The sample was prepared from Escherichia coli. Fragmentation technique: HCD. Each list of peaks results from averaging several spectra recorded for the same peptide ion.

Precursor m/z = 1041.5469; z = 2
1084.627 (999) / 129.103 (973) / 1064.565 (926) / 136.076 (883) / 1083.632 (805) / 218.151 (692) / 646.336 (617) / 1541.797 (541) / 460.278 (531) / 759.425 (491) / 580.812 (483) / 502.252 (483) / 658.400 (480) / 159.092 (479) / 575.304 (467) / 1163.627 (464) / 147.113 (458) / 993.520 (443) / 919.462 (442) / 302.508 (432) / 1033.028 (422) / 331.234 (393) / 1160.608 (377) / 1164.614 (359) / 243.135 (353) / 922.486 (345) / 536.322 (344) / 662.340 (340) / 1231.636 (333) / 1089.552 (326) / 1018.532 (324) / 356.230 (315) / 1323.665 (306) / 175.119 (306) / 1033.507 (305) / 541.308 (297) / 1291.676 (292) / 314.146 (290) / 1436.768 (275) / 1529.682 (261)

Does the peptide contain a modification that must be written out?
No, none to report.

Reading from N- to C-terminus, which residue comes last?
K, lysine.

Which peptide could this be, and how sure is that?
1. KVQNASYQVAAYLADEIAK: confident, 99%

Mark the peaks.
129.103 (y1-H2O); 1064.565 (y10); 136.076 (imm(Y)); 218.151 (y2); 646.336 (y6); 1541.797 (y14); 460.278 (y4); 759.425 (y7); 580.812 (b11++); 575.304 (y5); 1163.627 (y11); 147.113 (y1); 993.520 (y9); 919.462 (b8); 1033.028 (precursor-NH3++); 331.234 (y3); 1160.608 (b11); 1164.614 (y11 isotope); 243.135 (internal EI); 922.486 (y8); 662.340 (b12++); 1089.552 (b10); 1018.532 (b9); 356.230 (b3); 1323.665 (b12); 541.308 (b5); 1291.676 (y12); 314.146 (internal QNA); 1436.768 (b13)

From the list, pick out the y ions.
y1, y2, y3, y4, y5, y6, y7, y8, y9, y10, y11, y12 and y14.